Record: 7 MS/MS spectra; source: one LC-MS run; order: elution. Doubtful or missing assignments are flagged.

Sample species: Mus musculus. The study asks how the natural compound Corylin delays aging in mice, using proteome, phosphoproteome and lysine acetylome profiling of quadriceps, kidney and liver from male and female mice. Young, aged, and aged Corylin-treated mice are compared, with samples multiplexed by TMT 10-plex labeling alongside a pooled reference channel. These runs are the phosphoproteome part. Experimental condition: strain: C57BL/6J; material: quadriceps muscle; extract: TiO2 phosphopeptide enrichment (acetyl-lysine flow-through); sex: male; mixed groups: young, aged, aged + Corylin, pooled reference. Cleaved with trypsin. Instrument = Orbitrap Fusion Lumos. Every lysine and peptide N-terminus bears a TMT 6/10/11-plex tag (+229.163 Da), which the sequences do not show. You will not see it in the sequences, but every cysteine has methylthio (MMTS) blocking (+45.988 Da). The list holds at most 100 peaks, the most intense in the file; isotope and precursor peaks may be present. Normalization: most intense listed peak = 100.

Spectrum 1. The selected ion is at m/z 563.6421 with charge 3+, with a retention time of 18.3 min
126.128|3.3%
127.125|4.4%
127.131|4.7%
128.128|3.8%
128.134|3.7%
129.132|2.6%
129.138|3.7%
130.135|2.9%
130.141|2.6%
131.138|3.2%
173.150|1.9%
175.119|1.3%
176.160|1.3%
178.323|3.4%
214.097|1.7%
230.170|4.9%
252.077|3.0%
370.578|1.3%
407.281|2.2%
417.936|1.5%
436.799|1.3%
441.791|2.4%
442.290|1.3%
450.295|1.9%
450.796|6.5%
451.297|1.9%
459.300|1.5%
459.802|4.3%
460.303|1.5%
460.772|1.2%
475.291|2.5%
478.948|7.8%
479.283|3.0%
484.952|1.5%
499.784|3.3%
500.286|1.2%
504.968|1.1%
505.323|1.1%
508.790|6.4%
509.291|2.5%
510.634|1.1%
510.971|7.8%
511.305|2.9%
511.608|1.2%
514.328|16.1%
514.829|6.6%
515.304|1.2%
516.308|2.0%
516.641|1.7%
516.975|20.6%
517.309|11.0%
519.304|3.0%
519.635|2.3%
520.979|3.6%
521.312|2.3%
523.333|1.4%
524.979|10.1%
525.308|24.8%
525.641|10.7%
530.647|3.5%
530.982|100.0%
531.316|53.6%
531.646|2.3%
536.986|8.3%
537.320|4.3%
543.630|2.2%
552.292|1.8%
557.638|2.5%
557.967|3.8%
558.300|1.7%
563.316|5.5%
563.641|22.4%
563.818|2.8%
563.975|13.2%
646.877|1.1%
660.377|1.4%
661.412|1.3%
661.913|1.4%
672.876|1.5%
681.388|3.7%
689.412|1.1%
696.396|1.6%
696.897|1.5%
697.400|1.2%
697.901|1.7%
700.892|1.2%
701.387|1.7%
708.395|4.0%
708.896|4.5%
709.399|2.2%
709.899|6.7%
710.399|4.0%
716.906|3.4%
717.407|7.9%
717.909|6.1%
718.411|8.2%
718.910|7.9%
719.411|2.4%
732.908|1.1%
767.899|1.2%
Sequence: SLTERS(ph)SSKR
Confidence in the match: 35%
Not ruled out: S(ph)LTERSSSKR 20%; SLTERSSS(ph)KR 20%; SLTERSS(ph)SKR 15%
Precursor neutral mass: 1687.904 Da
Peak identities for the leading candidate: 126.128 tag reporter, 127.125 tag reporter, 127.131 tag reporter, 128.128 tag reporter, 128.134 tag reporter, 129.132 tag reporter, 129.138 tag reporter, 130.135 tag reporter, 130.141 tag reporter, 131.138 tag reporter, 175.119 y1, 230.170 intact tag, 500.286 int LTER, 530.982 p-H3PO4³⁺, 531.316 p-H3PO4³⁺ 13C, 531.646 p-H3PO4³⁺ 13C2, 557.638 p-H2O³⁺, 557.967 p-NH3³⁺, 558.300 p-NH3³⁺ 13C, 563.641 p³⁺, 563.975 p³⁺ 13C, 660.377 b4, 689.412 y4-NH3

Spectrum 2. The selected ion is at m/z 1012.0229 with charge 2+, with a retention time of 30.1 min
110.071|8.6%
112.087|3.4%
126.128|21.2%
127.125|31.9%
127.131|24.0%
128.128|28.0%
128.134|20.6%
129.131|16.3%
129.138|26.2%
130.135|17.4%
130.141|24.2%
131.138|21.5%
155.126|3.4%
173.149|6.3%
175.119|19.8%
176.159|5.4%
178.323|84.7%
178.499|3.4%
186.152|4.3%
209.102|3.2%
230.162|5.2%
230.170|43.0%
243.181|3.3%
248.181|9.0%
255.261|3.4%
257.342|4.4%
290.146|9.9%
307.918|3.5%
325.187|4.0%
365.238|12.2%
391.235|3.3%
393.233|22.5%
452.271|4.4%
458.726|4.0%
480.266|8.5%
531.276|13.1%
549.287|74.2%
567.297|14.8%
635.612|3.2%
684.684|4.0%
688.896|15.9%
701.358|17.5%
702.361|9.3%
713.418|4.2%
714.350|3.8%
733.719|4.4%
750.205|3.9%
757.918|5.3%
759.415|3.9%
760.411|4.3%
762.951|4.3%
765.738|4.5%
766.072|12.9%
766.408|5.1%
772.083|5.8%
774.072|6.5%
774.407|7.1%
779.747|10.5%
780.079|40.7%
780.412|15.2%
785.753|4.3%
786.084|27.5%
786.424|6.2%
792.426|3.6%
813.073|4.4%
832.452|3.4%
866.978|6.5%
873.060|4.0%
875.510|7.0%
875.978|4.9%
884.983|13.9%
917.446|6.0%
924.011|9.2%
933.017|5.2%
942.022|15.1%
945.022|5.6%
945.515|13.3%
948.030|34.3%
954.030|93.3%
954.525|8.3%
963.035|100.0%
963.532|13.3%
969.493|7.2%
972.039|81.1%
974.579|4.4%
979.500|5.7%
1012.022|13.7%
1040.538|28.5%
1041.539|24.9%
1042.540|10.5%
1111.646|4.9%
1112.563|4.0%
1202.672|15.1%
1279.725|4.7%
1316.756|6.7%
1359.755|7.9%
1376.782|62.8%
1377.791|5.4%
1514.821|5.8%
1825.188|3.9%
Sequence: YSS(ph)PPAHVKVEDR
Confidence in the match: 99%
Not ruled out: none found
PTMs: phosphorylation on S3 | Calculated mass: 2022.0341 Da | Error: -1.4 ppm | Precursor neutral mass: 2022.031 Da
Peak identities: 110.071 H immonium, 112.087 R-NH3 immonium, 126.128 tag reporter, 127.125 tag reporter, 127.131 tag reporter, 128.128 tag reporter, 128.134 tag reporter, 129.131 tag reporter, 129.138 tag reporter, 130.135 tag reporter, 130.141 tag reporter, 131.138 tag reporter, 175.119 y1, 230.170 intact tag, 290.146 y2, 365.238 a1, 393.233 b1, 452.271 a2, 480.266 b2, 549.287 b3-H3PO4, 688.896 y10²⁺, 875.510 y5, 875.978 b12-H3PO4²⁺, 963.035 p-H3PO4²⁺, 963.532 p-H3PO4²⁺ 13C, 974.579 y6, 1012.022 p²⁺, 1111.646 y7, 1279.725 y9, 1359.755 y10-NH3, 1376.782 y10, 1377.791 y10 13C

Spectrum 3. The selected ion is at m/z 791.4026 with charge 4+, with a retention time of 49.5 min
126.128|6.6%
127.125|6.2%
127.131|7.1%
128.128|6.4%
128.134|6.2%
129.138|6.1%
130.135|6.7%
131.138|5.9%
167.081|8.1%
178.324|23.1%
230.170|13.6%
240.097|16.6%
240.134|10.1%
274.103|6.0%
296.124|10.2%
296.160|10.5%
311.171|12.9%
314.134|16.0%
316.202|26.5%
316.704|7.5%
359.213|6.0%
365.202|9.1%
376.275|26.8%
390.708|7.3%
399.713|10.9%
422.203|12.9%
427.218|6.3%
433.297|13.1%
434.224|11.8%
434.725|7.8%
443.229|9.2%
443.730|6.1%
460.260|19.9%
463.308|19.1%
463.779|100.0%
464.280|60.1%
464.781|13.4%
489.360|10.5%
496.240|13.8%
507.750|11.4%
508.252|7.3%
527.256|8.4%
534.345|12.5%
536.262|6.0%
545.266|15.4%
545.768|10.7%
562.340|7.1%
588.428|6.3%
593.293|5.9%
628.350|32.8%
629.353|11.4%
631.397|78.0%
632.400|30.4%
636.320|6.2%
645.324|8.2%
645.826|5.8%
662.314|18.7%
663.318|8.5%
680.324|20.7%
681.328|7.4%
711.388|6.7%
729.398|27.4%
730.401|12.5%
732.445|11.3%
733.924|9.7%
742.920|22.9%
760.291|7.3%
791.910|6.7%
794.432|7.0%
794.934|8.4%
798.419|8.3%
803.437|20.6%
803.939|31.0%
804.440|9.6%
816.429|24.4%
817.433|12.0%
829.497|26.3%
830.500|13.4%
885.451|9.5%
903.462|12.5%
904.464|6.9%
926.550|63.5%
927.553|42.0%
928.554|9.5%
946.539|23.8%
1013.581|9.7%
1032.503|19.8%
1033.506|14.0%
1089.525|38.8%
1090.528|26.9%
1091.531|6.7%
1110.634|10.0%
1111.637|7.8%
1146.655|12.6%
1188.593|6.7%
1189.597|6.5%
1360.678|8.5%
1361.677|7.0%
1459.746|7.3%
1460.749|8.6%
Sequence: ETPATSSEGVTAVPS(ph)EISPSPPTPASK
Confidence in the match: 55%
Not ruled out: ETPATSSEGVTAVPSEIS(ph)PSPPTPASK 40%
Precursor neutral mass: 3161.581 Da
Peak identities for the leading candidate: 126.128 tag reporter, 127.125 tag reporter, 127.131 tag reporter, 128.128 tag reporter, 128.134 tag reporter, 129.138 tag reporter, 130.135 tag reporter, 131.138 tag reporter, 230.170 intact tag, 274.103 int SEG, 296.160 int PPT, 316.202 y4²⁺, 316.704 y4²⁺ 13C, 359.213 b1, 376.275 y1, 427.218 int EISP, 460.260 b2, 463.308 y2, 463.779 y7²⁺, 464.280 y7²⁺ 13C, 464.781 y7²⁺ 13C2, 534.345 y3, 628.350 b4, 629.353 b4 13C, 631.397 y4, 632.400 y4 13C, 711.388 b5-H2O, 729.398 b5, 730.401 b5 13C, 732.445 y5, 798.419 b6-H2O, 803.437 y14-H3PO4²⁺, 803.939 y14-H3PO4²⁺ 13C, 804.440 y14-H3PO4²⁺ 13C2, 816.429 b6, 817.433 b6 13C, 829.497 y6, 830.500 y6 13C, 885.451 b7-H2O, 903.462 b7, 904.464 b7 13C, 926.550 y7, 927.553 y7 13C, 928.554 y7 13C2, 1013.581 y8, 1032.503 b8, 1033.506 b8 13C, 1089.525 b9, 1090.528 b9 13C, 1091.531 b9 13C2, 1110.634 y9, 1111.637 y9 13C, 1188.593 b10, 1189.597 b10 13C, 1360.678 b12, 1361.677 b12 13C, 1459.746 b13, 1460.749 b13 13C

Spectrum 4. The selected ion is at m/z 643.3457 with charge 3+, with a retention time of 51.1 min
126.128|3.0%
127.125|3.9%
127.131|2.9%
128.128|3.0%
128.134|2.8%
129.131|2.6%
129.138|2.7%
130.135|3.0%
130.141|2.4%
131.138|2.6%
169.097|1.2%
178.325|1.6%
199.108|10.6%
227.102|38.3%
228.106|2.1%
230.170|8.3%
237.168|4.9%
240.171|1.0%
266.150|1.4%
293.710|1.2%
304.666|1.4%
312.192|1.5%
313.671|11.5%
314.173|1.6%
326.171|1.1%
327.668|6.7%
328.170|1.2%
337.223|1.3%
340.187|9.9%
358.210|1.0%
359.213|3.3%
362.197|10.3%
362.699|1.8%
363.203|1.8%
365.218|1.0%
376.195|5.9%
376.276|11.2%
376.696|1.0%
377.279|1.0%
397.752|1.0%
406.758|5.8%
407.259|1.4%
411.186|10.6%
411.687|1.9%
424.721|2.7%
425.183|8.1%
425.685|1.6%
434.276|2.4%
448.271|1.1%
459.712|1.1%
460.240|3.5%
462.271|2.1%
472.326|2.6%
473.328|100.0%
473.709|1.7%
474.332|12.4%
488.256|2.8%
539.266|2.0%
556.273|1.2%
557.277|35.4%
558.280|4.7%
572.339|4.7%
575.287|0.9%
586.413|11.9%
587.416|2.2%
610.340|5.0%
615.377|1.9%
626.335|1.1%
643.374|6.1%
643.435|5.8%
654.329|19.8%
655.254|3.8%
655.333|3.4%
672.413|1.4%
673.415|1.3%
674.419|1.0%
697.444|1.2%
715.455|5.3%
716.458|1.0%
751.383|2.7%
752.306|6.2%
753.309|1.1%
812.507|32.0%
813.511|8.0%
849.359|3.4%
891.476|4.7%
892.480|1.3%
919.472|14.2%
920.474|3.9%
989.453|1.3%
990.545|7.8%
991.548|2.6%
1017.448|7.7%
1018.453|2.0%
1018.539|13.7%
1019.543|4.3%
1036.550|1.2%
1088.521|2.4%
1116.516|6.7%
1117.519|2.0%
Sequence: EES(ph)PPPAVPEIPK
Confidence in the match: 99%
Not ruled out: none found
PTMs: phosphorylation on S3 | Calculated mass: 1927.0109 Da | Error: +2.2 ppm | Precursor neutral mass: 1927.015 Da
Peak identities: 126.128 tag reporter, 127.125 tag reporter, 127.131 tag reporter, 128.128 tag reporter, 128.134 tag reporter, 129.131 tag reporter, 129.138 tag reporter, 130.135 tag reporter, 130.141 tag reporter, 131.138 tag reporter, 169.097 int PA, 199.108 int PE-CO, 227.102 int PE, 228.106 int PE 13C, 230.170 intact tag, 237.168 y2²⁺, 266.150 int PPA, 293.710 y3²⁺, 326.171 int VPE, 340.187 int PEI, 359.213 b1, 363.203 int PPPA, 365.218 int PPAV, 376.276 y1, 377.279 y1 13C, 397.752 y5-H2O²⁺, 406.758 y5²⁺, 407.259 y5²⁺ 13C, 462.271 int PPPAV, 473.328 y2, 474.332 y2 13C, 488.256 b2, 557.277 b3-H3PO4, 558.280 b3-H3PO4 13C, 586.413 y3, 587.416 y3 13C, 654.329 b4-H3PO4, 655.254 b3, 655.333 b4-H3PO4 13C, 697.444 y4-H2O, 715.455 y4, 716.458 y4 13C, 751.383 b5-H3PO4, 752.306 b4, 753.309 b4 13C, 812.507 y5, 813.511 y5 13C, 849.359 b5, 919.472 b7-H3PO4, 920.474 b7-H3PO4 13C, 989.453 a7, 1017.448 b7, 1018.453 b7 13C, 1018.539 b8-H3PO4, 1019.543 b8-H3PO4 13C, 1088.521 a8, 1116.516 b8, 1117.519 b8 13C

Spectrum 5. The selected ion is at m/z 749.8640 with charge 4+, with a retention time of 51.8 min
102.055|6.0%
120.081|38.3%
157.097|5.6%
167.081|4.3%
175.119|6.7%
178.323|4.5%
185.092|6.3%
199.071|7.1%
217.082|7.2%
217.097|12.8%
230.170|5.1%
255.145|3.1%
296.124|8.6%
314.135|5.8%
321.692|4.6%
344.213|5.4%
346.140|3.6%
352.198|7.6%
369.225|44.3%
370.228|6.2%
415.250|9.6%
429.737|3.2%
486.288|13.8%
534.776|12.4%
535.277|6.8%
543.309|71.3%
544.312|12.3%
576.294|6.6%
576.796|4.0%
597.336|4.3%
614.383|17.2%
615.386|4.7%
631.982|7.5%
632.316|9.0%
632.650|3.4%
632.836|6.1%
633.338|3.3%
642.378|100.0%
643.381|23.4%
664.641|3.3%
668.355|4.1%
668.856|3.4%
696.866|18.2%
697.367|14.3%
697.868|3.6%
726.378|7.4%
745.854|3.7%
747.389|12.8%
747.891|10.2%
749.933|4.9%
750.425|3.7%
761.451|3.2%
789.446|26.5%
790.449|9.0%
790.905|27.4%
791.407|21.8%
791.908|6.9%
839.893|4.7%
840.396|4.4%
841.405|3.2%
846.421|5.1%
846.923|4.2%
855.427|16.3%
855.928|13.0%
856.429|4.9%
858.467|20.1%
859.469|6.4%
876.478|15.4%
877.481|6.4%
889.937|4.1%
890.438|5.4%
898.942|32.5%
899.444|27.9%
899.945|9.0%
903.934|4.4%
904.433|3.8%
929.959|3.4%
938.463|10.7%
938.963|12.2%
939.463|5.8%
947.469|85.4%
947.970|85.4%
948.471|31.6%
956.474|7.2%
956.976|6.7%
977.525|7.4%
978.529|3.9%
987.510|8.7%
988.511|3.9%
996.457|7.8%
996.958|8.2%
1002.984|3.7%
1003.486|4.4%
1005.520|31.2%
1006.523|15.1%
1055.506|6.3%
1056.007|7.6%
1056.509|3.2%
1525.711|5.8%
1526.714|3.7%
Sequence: NAAGVFSEPSESTGAIT(ph)ARDEVEPPR
Confidence in the match: 99%
Not ruled out: none found
PTMs: phosphorylation on T17 | Calculated mass: 2995.4127 Da | Error: +4.7 ppm | Precursor neutral mass: 2995.427 Da
Peak identities: 102.055 E immonium, 120.081 F immonium, 157.097 int GV, 167.081 int PS-H2O, 175.119 y1, 185.092 int PS, 199.071 int SE-H2O, 217.082 int SE, 230.170 intact tag, 255.145 y2-NH3, 296.124 int SEP-H2O, 314.135 int SEP, 344.213 b1, 352.198 y3-NH3, 369.225 y3, 370.228 y3 13C, 415.250 b2, 486.288 b3, 534.776 y9²⁺, 535.277 y9²⁺ 13C, 543.309 b4, 544.312 b4 13C, 576.294 y10-H3PO4²⁺, 576.796 y10-H3PO4²⁺ 13C, 597.336 y5, 614.383 a5, 615.386 a5 13C, 632.836 y11-H3PO4²⁺, 633.338 y11-H3PO4²⁺ 13C, 642.378 b5, 643.381 b5 13C, 664.641 y18³⁺, 668.355 y12-H3PO4²⁺, 668.856 y12-H3PO4²⁺ 13C, 696.866 y13-H3PO4²⁺, 697.367 y13-H3PO4²⁺ 13C, 697.868 y13-H3PO4²⁺ 13C2, 726.378 y6, 745.854 y13²⁺, 747.389 y14-H3PO4²⁺, 747.891 y14-H3PO4²⁺ 13C, 761.451 a6, 789.446 b6, 790.449 b6 13C, 790.905 y15-H3PO4²⁺, 791.407 y15-H3PO4²⁺ 13C, 791.908 y15-H3PO4²⁺ 13C2, 839.893 y15²⁺, 840.396 y15²⁺ 13C, 855.427 y16-H3PO4²⁺, 855.928 y16-H3PO4²⁺ 13C, 856.429 y16-H3PO4²⁺ 13C2, 858.467 b7-H2O, 859.469 b7-H2O 13C, 876.478 b7, 877.481 b7 13C, 898.942 y17-H3PO4²⁺, 899.444 y17-H3PO4²⁺ 13C, 899.945 y17-H3PO4²⁺ 13C2, 947.469 y18-H3PO4²⁺, 947.970 y18-H3PO4²⁺ 13C, 948.471 y18-H3PO4²⁺ 13C2, 977.525 a8, 978.529 a8 13C, 987.510 b8-H2O, 988.511 b8-H2O 13C, 996.457 y18²⁺, 996.958 y18²⁺ 13C, 1005.520 b8, 1006.523 b8 13C, 1055.506 y20-H3PO4²⁺, 1056.007 y20-H3PO4²⁺ 13C, 1056.509 y20-H3PO4²⁺ 13C2

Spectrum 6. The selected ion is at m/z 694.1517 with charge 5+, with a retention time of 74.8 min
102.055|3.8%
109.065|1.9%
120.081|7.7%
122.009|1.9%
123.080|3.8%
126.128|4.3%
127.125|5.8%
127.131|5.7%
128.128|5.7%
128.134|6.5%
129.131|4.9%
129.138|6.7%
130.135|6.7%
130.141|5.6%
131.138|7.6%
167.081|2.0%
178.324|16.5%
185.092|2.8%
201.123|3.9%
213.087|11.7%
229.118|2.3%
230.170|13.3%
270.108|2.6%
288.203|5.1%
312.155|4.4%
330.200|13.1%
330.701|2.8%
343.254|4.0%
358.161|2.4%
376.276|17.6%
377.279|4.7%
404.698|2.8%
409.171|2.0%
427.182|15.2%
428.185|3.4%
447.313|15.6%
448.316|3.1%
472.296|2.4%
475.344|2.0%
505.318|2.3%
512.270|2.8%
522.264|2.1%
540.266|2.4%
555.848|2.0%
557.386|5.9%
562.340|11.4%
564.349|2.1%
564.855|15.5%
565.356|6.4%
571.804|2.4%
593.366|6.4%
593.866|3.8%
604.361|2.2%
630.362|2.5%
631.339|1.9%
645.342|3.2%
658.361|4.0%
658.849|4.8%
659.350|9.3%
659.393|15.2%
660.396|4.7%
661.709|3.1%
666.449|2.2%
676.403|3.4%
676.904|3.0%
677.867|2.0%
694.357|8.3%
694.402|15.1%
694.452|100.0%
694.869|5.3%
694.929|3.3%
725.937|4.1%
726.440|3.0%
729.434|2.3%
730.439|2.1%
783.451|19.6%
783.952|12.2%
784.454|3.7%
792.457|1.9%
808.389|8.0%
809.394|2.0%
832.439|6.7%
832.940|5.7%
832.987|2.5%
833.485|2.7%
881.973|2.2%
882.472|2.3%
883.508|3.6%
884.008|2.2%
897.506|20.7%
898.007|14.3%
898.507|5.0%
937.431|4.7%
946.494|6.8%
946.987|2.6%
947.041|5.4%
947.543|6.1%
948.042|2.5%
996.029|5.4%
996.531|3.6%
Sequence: LEGELKGPS(ph)VDVEVPDVDLECPDAK
Confidence in the match: 99%
Not ruled out: none found
PTMs: phosphorylation on S9 | Calculated mass: 3465.7269 Da | Error: -1.4 ppm | Precursor neutral mass: 3465.722 Da
Peak identities: 102.055 E immonium, 126.128 tag reporter, 127.125 tag reporter, 127.131 tag reporter, 128.128 tag reporter, 128.134 tag reporter, 129.131 tag reporter, 129.138 tag reporter, 130.135 tag reporter, 130.141 tag reporter, 131.138 tag reporter, 185.092 int PD-CO, 201.123 int VE-CO, 213.087 int PD, 229.118 int VE, 230.170 intact tag, 312.155 int VPD, 330.200 y4²⁺, 330.701 y4²⁺ 13C, 343.254 b1, 358.161 int DLE, 376.276 y1, 377.279 y1 13C, 404.698 y5²⁺, 427.182 int PDVD, 428.185 int PDVD 13C, 447.313 y2, 448.316 y2 13C, 472.296 b2, 540.266 int PDVDL, 555.848 b6-H2O²⁺, 562.340 y3, 564.855 b6²⁺, 565.356 b6²⁺ 13C, 593.366 b7²⁺, 593.866 b7²⁺ 13C, 630.362 a4, 658.361 b4, 659.393 y4, 660.396 y4 13C, 676.403 b9-H3PO4²⁺, 676.904 b9-H3PO4²⁺ 13C, 725.937 b10-H3PO4²⁺, 726.440 b10-H3PO4²⁺ 13C, 783.451 b11-H3PO4²⁺, 783.952 b11-H3PO4²⁺ 13C, 784.454 b11-H3PO4²⁺ 13C2, 808.389 y5, 809.394 y5 13C, 832.439 b11²⁺, 832.940 b11²⁺ 13C, 832.987 b12-H3PO4²⁺, 833.485 b12-H3PO4²⁺ 13C, 881.973 b12²⁺, 882.472 b12²⁺ 13C, 897.506 b13-H3PO4²⁺, 898.007 b13-H3PO4²⁺ 13C, 898.507 b13-H3PO4²⁺ 13C2, 937.431 y6, 946.494 b13²⁺, 946.987 b13²⁺ 13C, 947.041 b14-H3PO4²⁺, 947.543 b14-H3PO4²⁺ 13C, 948.042 b14-H3PO4²⁺ 13C2, 996.029 b14²⁺, 996.531 b14²⁺ 13C

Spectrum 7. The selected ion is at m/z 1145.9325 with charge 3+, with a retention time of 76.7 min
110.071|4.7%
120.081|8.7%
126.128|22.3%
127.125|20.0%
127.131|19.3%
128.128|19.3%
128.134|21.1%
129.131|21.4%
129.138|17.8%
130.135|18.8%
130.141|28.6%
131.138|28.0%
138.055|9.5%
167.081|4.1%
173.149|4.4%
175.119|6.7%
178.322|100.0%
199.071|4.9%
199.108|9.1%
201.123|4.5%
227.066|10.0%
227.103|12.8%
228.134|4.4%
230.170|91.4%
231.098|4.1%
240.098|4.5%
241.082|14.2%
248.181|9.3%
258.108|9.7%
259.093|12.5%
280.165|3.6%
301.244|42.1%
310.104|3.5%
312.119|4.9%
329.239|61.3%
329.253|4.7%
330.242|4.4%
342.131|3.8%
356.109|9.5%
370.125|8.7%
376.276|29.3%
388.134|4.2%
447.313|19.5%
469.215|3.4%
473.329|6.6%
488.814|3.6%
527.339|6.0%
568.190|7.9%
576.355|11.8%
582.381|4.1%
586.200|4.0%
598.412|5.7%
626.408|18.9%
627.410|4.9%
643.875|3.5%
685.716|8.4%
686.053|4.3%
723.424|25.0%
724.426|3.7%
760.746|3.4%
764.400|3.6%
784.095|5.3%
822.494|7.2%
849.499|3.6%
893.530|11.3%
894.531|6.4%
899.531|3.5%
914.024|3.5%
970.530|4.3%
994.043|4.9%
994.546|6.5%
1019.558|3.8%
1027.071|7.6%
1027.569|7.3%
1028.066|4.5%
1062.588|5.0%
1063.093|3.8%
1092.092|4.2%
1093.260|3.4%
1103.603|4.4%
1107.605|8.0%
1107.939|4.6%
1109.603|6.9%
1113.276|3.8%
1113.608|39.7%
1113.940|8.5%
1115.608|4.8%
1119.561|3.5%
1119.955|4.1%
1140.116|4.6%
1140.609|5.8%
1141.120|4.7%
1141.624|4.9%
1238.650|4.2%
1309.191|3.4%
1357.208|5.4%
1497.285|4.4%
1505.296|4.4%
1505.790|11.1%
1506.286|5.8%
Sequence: VPTVPPRPGSS(ph)LSGSIENLESEAVFEAK
Confidence in the match: 50%
Not ruled out: VPTVPPRPGS(ph)SLSGSIENLESEAVFEAK 30%; VPTVPPRPGSSLSGS(ph)IENLESEAVFEAK 10%; VPTVPPRPGSSLS(ph)GSIENLESEAVFEAK 5%
Precursor neutral mass: 3434.776 Da
Peak identities for the leading candidate: 120.081 F immonium, 126.128 tag reporter, 127.125 tag reporter, 127.131 tag reporter, 128.128 tag reporter, 128.134 tag reporter, 129.131 tag reporter, 129.138 tag reporter, 130.135 tag reporter, 130.141 tag reporter, 131.138 tag reporter, 230.170 intact tag, 280.165 y3-NH3²⁺, 301.244 a1, 329.239 b1, 330.242 b1 13C, 376.276 y1, 447.313 y2, 488.814 b7²⁺, 527.339 b3, 576.355 y3, 598.412 a4, 626.408 b4, 627.410 b4 13C, 643.875 b11-H3PO4²⁺, 723.424 y4, 724.426 y4 13C, 822.494 y5, 893.530 y6, 894.531 y6 13C, 994.043 b18-H3PO4²⁺, 994.546 b18-H3PO4²⁺ 13C, 1109.603 y8, 1113.276 p-H3PO4³⁺, 1238.650 y9, 1505.296 y27-H3PO4²⁺, 1505.790 y27-H3PO4²⁺ 13C, 1506.286 y27-H3PO4²⁺ 13C2